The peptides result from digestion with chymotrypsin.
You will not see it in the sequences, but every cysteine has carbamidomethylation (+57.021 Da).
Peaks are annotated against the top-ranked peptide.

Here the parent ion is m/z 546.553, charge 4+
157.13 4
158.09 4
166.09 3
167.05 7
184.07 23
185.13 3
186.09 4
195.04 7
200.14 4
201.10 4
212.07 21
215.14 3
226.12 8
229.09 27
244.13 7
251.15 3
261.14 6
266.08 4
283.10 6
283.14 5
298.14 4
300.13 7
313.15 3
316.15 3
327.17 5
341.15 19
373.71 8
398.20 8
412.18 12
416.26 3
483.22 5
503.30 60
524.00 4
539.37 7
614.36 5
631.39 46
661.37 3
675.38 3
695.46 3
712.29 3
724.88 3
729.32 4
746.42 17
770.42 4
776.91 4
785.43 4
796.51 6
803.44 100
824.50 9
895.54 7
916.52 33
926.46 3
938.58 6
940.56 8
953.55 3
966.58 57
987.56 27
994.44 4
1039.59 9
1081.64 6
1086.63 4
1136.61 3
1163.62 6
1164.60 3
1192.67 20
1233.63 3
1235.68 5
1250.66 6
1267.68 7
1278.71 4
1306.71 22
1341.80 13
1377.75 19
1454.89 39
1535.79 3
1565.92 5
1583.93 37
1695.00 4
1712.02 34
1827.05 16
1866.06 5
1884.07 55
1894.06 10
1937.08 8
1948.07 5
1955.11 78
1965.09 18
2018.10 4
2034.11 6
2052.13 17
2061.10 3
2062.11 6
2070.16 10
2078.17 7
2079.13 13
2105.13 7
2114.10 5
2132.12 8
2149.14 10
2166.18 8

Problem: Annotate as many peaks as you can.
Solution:
416.26 y4
503.30 y5
631.39 y6
746.42 y7
373.71 y7^2
803.44 y8
916.52 y9
987.56 y10
1086.63 y11
1341.80 y13
1454.89 y14
1583.93 y15
1712.02 y16
1827.05 y17
1884.07 y18
1955.11 y19
229.09 b2
300.13 b3
729.32 b7
1267.68 b12
776.91 b15^2
614.36 y6-NH3
785.43 y8-H2O
1565.92 y15-H2O
1695.00 y16-NH3
1866.06 y18-H2O
1937.08 y19-H2O
212.07 b2-NH3
283.10 b3-NH3
712.29 b7-NH3
1250.66 b12-NH3
1535.79 b15-NH3
201.10 a2
157.13 int AI-CO
158.09 int NA-CO
185.13 int AI
186.09 int NA
244.13 int DK

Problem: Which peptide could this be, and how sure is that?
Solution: NNAGDKEIRVVAIGDKSRAGL
Reliability: confident

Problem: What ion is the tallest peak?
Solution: m/z 803.44 is labelled y8, which refers to the last 8 residues (GDKSRAGL), charge 1+.

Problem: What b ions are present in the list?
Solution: b2, b3, b7, b12 and b15.